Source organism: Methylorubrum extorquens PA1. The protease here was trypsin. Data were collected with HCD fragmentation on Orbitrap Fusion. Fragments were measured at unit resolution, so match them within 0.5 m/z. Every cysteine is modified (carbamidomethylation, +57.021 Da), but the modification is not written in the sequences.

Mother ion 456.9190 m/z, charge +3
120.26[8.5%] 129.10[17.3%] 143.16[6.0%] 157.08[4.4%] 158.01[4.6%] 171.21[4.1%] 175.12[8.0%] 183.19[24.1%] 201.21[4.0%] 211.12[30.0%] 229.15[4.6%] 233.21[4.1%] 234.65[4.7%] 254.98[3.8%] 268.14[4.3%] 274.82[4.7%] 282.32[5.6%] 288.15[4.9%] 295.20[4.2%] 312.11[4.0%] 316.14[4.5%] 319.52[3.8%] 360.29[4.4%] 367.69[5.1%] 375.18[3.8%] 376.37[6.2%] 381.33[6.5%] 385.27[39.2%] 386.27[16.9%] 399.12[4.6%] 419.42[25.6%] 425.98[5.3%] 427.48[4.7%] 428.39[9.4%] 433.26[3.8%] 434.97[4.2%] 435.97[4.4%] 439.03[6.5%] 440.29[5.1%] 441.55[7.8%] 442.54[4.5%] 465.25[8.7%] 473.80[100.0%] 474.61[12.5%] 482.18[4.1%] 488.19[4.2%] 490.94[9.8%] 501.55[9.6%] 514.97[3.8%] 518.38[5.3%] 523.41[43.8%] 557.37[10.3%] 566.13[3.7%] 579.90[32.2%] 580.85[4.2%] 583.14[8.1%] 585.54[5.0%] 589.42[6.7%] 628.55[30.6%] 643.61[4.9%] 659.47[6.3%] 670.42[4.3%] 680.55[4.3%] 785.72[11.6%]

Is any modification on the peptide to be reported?
None to report.

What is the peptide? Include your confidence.
LPLVPATEGCRR (very high, 99%)

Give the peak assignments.
175.12 [y1], 490.94 [y3], 473.80 [y8²⁺], 523.41 [y9²⁺], 579.90 [y10²⁺], 628.55 [y11²⁺], 419.42 [y11³⁺], 211.12 [b2], 183.19 [a2]

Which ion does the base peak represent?
The peak at m/z 473.80 is assigned to y8²⁺, which represents the last 8 residues (PATEGCRR), charge 2+.

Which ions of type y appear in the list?
y1, y3, y8, y9, y10 and y11.

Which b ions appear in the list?
b2.